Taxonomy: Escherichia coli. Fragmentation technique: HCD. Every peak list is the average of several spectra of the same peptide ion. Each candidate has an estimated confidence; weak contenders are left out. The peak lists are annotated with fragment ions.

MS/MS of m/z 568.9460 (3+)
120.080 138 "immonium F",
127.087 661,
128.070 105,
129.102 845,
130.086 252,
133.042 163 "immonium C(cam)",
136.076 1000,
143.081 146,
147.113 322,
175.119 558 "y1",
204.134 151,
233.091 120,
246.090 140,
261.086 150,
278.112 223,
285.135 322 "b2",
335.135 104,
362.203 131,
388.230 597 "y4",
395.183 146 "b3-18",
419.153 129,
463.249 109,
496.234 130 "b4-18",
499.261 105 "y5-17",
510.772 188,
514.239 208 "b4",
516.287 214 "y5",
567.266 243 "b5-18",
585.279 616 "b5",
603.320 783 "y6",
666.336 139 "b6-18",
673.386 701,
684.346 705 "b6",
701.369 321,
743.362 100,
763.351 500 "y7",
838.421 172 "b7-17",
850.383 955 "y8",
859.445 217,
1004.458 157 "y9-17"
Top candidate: HFQTAVK(carb)SC(cam)SQGGVR - very strong, 99%
Modified residues: carbamylation on K7 and carbamidomethylation on C9
Chemical formula: C70H113N25O23S
Calculated mass: 1703.8162 Da
Share of listed intensity explained: 53%
Protein match: Ribonucleoside-diphosphate reductase 1 subunit alpha (nrdA, P00452)
Location: 284-298
Taxon: Escherichia coli